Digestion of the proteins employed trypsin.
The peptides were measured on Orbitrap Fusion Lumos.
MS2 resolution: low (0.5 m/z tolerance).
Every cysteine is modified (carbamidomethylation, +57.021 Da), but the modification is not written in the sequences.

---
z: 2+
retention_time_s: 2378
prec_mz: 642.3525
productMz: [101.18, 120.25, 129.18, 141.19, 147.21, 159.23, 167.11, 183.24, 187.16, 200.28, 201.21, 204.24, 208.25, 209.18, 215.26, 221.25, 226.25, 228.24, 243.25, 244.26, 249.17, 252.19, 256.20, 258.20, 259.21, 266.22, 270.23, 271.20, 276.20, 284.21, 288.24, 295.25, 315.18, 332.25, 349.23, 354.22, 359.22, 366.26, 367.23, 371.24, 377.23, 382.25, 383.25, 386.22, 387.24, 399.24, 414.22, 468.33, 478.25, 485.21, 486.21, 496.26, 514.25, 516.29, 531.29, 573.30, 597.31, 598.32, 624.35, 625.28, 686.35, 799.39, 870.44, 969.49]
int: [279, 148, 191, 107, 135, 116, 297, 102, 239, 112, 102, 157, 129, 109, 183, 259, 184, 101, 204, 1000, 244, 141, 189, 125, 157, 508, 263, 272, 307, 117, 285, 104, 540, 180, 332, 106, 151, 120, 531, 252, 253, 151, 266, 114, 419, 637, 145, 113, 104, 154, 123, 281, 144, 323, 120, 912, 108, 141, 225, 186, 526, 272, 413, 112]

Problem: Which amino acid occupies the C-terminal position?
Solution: K, lysine.

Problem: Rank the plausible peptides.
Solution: GEQVAILGPSGAGK, confident, 99%

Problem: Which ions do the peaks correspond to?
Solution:
m/z 147.21: y1
m/z 187.16: b2
m/z 204.24: y2
m/z 315.18: b3
m/z 332.25: y4
m/z 386.22: a4
m/z 414.22: b4
m/z 485.21: b5
m/z 516.29: y6
m/z 573.30: y7
m/z 598.32: b6
m/z 686.35: y8
m/z 799.39: y9
m/z 870.44: y10
m/z 969.49: y11

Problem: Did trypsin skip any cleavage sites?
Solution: None present.